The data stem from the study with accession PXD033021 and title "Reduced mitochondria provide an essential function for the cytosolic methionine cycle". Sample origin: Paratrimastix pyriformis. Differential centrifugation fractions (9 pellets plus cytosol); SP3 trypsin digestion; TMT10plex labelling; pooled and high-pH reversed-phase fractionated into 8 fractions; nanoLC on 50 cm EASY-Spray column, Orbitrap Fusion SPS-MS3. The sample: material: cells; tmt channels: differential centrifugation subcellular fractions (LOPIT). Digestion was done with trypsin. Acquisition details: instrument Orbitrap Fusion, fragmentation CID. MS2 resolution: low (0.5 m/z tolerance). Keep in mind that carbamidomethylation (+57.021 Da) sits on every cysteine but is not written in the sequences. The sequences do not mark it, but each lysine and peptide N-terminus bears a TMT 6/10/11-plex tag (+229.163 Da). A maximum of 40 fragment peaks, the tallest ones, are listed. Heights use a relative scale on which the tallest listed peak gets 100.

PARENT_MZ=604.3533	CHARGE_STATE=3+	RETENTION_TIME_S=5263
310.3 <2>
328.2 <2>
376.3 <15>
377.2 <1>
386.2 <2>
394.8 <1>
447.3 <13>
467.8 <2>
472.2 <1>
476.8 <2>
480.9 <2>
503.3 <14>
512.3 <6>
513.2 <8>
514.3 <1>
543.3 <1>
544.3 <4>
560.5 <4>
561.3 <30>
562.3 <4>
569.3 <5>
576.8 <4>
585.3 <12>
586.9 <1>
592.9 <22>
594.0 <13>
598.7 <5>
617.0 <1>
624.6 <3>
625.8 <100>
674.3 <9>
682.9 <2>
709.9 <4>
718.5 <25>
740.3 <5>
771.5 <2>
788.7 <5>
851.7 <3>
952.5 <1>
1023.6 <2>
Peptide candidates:
  NPAIPETANLNAK: secure, 99%
Modifications: only the fixed ones | Source protein: dihydropyrimidine dehydrogenase (NADP(+)) (PAPYR_2780, A0ABQ8UP25) | Protein positions: 172-184 | Taxon: Paratrimastix pyriformis
Marked peaks: 625.8 b10++, 561.3 y3, 718.5 b12++, 376.3 y1, 503.3 b8-H2O++, 447.3 y2, 585.3 y9-NH3++ or y9-H2O++, 674.3 y4 or b11-H2O++, 512.3 b3, 788.7 y5, 569.3 b9++, 598.7 p-H2O+++, 560.5 b9-H2O++, 544.3 y3-NH3, 562.3 y3 13C, 851.7 b6, 1023.6 b8, 467.8 b7-H2O++, 771.5 y5-NH3, 952.5 b7, 377.2 y1 13C